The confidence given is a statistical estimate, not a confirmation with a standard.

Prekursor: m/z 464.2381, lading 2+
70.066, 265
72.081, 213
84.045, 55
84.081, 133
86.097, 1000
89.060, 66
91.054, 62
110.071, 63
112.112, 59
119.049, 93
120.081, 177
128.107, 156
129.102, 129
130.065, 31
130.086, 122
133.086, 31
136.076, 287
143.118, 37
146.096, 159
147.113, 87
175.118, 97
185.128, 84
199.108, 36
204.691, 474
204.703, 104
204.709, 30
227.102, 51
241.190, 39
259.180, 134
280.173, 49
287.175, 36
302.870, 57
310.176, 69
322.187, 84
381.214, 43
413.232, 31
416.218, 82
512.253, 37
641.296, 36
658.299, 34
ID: (+26)-LFEMAYK
Est. probability: 75%
Precursor neutral mass: 926.462 Da
Marked peaks: [(86.097, "immonium L/I"), (136.076, "immonium Y"), (120.081, "immonium F"), (259.180, "a2"), (84.081, "immonium K-17"), (129.102, "y1-18"), (130.086, "y1-17"), (147.113, "y1"), (416.218, "b3"), (310.176, "y2"), (112.112, "a1"), (84.045, "immonium E-18"), (381.214, "y3"), (512.253, "y4"), (287.175, "b2"), (641.296, "y5")]

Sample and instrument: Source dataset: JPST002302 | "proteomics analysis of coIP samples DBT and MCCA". The sample was obtained from Mus musculus. The sample: genotype: wild type; treatment: IgG control pull-down. Protease: trypsin. MS/MS on Q Exactive, fragmentation by HCD.